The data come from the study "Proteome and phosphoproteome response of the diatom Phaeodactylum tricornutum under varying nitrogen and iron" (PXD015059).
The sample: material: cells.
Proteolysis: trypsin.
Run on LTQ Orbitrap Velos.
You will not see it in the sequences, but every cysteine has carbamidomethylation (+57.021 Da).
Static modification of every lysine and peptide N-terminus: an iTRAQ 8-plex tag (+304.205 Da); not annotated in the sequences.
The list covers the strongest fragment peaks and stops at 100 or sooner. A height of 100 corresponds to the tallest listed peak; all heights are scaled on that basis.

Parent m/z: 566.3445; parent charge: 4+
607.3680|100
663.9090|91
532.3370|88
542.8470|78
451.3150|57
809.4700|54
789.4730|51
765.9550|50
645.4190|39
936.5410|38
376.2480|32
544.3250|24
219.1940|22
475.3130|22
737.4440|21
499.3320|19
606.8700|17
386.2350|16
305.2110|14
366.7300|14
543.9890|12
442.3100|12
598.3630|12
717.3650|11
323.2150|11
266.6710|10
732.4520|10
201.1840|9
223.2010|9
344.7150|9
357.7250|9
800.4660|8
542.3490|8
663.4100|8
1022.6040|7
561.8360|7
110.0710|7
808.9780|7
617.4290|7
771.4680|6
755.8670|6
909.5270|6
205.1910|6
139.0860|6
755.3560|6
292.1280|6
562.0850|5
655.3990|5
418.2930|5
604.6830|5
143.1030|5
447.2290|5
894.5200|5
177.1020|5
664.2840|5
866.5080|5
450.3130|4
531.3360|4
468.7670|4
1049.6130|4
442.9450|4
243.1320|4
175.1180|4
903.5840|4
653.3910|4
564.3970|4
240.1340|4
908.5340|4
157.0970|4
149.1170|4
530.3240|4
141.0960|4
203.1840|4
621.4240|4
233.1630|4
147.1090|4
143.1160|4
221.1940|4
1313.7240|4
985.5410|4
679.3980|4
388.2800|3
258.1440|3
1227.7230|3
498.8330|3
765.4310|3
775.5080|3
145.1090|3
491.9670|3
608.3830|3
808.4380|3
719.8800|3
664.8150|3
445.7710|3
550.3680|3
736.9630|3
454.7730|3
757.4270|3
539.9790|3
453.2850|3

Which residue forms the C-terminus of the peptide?
Lysine, K.

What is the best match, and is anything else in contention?
1) AVGLSGFLESNKK | 0.99

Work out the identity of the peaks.
157.0970 is int(VG), 240.1340 is int(GLS-18), 243.1320 is int(LE), 258.1440 is int(GLS), 292.1280 is int(SGF), 305.2110 is tag ion, 376.2480 is b_1, 442.3100 is y_2^2, 442.9450 is y_6^3, 451.3150 is y_1, 475.3130 is b_2, 491.9670 is y_7^3, 499.3320 is y_3^2, 532.3370 is b_3, 539.9790 is y_9^3, 542.8470 is y_4^2, 561.8360 is precursor-18^4, 562.0850 is precursor-17^4, 598.3630 is y_5-18^2, 607.3680 is y_5^2, 617.4290 is a_4, 645.4190 is b_4, 655.3990 is y_6-17^2, 663.9090 is y_6^2, 732.4520 is b_5, 737.4440 is y_7^2, 765.9550 is y_8^2, 771.4680 is b_6-18, 789.4730 is b_6, 800.4660 is y_9-18^2, 809.4700 is y_9^2, 894.5200 is y_11^2, 936.5410 is b_7

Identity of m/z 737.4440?
m/z 737.4440 is due to y_7^2, that is, the last 7 residues (FLESNKK), charge 2+.

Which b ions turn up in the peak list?
b1, b2, b3, b4, b5, b6 and b7.